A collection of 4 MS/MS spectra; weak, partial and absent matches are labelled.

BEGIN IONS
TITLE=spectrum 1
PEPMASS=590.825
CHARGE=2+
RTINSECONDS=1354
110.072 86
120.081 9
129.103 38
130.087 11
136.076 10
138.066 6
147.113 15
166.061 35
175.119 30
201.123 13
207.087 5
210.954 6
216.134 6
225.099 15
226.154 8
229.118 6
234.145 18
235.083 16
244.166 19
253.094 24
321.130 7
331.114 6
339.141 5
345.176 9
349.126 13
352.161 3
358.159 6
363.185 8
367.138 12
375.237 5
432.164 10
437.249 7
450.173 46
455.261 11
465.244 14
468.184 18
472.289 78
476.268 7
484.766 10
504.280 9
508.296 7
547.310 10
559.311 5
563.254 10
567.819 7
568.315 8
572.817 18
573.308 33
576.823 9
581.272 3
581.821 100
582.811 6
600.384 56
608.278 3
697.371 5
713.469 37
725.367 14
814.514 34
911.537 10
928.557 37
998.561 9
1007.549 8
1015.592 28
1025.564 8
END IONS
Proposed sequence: (fo)-HSNTIKPSIR
How sure: high, 90%
Could also be: none
Matched peaks:
- y1 +R, 175.119
- y3 +SI, 375.237
- y4 +P, 472.289
- y5 +K, 600.384
- y6 +I, 713.469
- y7 +T, 814.514
- y8 +N, 928.557
- y9 +S, 1015.592
- y9 2+, 508.296
- b1 +(fo)-H, 166.061
- b2 +S, 253.094
- b3 +N, 367.138
- b4 +T, 468.184
- b5 +I, 581.272
- y4-NH3, 455.261
- y8-NH3, 911.537
- y9-NH3, 998.561
- b2-H2O, 235.083
- b3-H2O, 349.126
- b4-H2O, 450.173
- b5-H2O, 563.254
- a1, 138.066
- a2, 225.099
- a3, 339.141
- parent-H2O 2+, 581.821
- internal SI, 201.123
- internal KP, 226.154
- Imm-H, 110.072

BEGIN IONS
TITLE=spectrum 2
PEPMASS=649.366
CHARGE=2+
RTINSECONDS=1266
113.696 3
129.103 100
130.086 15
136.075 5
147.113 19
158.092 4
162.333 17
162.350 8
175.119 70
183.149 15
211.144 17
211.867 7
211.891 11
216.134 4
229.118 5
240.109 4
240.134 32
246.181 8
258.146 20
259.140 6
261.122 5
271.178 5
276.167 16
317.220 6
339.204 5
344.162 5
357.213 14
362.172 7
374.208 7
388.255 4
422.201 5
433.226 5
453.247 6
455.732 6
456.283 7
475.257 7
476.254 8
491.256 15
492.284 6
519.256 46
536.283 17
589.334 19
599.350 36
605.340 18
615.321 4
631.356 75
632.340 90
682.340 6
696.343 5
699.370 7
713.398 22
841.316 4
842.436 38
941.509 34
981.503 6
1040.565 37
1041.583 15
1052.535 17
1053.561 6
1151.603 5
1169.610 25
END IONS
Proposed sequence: KEVVENPNAAVK
How sure: high, 90%
Could also be: none
Matched peaks:
- y1 +K, 147.113
- y2 +V, 246.181
- y3 +A, 317.220
- y4 +A, 388.255
- y6 +PN, 599.350
- y7 +N, 713.398
- y8 +E, 842.436
- y9 +V, 941.509
- y10 +V, 1040.565
- y11 +E, 1169.610
- b2 +KE, 258.146
- b3 +V, 357.213
- b4 +V, 456.283
- b6 +EN, 699.370
- b8 2+ +PN, 455.732
- b9 +A, 981.503
- b9 2+, 491.256
- b10 +A, 1052.535
- b11 +V, 1151.603
- y1-H2O, 129.103
- y1-NH3, 130.086
- b2-H2O, 240.134
- b3-H2O, 339.204
- b6-NH3, 682.340
- internal PNAAV, 453.247

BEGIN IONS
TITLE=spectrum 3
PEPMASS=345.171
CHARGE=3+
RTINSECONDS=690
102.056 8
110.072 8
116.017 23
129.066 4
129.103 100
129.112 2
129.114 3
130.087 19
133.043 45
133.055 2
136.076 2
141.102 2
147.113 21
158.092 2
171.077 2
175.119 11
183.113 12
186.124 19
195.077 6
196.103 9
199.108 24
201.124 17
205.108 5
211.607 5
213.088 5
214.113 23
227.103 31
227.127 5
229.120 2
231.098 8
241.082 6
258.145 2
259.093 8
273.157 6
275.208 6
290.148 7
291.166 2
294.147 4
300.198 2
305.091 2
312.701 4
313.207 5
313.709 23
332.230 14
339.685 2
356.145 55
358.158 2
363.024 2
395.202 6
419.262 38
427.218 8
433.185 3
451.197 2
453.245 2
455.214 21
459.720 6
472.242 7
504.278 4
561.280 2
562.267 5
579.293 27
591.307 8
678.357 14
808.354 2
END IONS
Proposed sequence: PEEVC(cam)SGKK
How sure: very high, 99%
Could also be: none
Matched peaks:
- y1 +K, 147.113
- y2 +K, 275.208
- y3 +G, 332.230
- y4 +S, 419.262
- y5 +C(cam), 579.293
- y5 2+, 290.148
- y6 +V, 678.357
- y6 2+, 339.685
- b2 +PE, 227.103
- b3 +E, 356.145
- b4 +V, 455.214
- y1-H2O, 129.103
- y1-NH3, 130.087
- y5-H2O, 561.280
- y5-NH3, 562.267
- y7-H2O 2+, 395.202
- y8-H2O 2+, 459.720
- a2, 199.108
- a4, 427.218
- internal GK, 186.124
- internal EV-CO, 201.124
- internal EV, 229.120
- internal EE-CO, 231.098
- internal EE-H2O, 241.082
- internal EE, 259.093
- internal SGK, 273.157
- internal C(cam)SG, 305.091
- internal EEV, 358.158
- internal C(cam)SGK, 433.185
- Imm-E, 102.056
- Imm-C(cam), 133.043

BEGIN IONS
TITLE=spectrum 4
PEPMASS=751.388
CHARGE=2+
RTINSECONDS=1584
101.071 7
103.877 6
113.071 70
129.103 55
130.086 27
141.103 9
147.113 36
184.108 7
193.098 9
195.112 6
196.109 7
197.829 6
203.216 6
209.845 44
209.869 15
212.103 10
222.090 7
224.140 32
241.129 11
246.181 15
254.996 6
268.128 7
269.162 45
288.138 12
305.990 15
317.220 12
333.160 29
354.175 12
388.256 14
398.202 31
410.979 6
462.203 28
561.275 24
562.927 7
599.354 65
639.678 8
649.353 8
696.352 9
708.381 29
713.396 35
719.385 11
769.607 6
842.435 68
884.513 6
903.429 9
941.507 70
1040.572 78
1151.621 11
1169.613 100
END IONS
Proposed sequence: (cam)-M(ox)KEVVENPNAAVK
How sure: moderate, 75%
Could also be: M(ox)K(cam)EVVENPNAAVK (very low, 10%)
Matched peaks, assuming the first:
- y1 +K, 147.113
- y2 +V, 246.181
- y3 +A, 317.220
- y4 +A, 388.256
- y6 +PN, 599.354
- y7 +N, 713.396
- y8 +E, 842.435
- y9 +V, 941.507
- y10 +V, 1040.572
- y11 +E, 1169.613
- y12 2+ +K, 649.353
- b2 +(cam)-M(ox)K, 333.160
- b3 +E, 462.203
- b4 +V, 561.275
- b7 +VEN, 903.429
- y1-H2O, 129.103
- y1-NH3, 130.086
- y11-H2O, 1151.621
- b2-CH4SO, 269.162
- b3-CH4SO, 398.202
- internal NP-CO, 184.108
- internal NP, 212.103

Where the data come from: This one is from Clostridioides difficile 630. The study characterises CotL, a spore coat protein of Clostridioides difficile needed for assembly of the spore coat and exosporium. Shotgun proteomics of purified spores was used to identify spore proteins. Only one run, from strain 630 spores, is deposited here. Spore protein pellets in 8 M urea/100 mM NH4HCO3, sonicated, reduced (TCEP), alkylated (iodoacetamide), digested with Lys-C then trypsin, C18 desalted; nLC-1000 coupled to Q Exactive HF, DDA. Recorded for this sample: strain: 630; material: spores; extract: total spore proteins, urea 8 M. Cleaved with trypsin. Acquisition: HCD on Q Exactive HF.